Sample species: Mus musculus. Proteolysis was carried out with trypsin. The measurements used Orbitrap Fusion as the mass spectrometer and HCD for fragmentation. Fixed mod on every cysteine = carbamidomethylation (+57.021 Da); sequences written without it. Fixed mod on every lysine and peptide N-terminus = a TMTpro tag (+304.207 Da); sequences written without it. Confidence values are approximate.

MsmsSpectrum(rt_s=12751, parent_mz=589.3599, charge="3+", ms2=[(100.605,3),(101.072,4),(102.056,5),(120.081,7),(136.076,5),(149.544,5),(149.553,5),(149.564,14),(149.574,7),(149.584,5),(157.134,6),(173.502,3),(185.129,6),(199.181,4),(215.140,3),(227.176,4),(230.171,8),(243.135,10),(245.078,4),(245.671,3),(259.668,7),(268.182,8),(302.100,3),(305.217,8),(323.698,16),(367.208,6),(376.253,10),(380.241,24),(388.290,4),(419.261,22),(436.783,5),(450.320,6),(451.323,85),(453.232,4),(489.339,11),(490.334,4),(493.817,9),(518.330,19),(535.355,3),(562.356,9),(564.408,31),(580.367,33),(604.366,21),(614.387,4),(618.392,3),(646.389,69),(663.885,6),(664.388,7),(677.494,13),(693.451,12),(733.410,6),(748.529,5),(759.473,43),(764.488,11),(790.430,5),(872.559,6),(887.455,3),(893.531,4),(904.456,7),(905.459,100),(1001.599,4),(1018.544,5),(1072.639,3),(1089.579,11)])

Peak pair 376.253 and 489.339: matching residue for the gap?
The separation is 113.086, consistent with leucine or isoleucine (L/I) at residue mass 113.084.

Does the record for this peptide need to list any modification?
No, nothing to report.

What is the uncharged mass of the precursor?
It comes to 1765.058 Da, via (m/z − 1.00728) × 3.

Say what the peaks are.
102.06 = E immonium; 302.10 = internal-DEG; 305.22 = intact tag; 376.25 = b1+; 451.32 = y1+; 489.34 = b2+; 564.41 = y2+; 604.37 = b3+; 677.49 = y3+; 733.41 = b4+; 748.53 = y4+; 790.43 = b5+; 887.46 = b6-H2O+; 905.46 = b6+; 1018.54 = b7+; 1089.58 = b8+

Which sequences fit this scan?
* ALDEGDIALLK, 90%

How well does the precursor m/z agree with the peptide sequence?
We calculate m/z 589.3567, so the error is +5.4 ppm.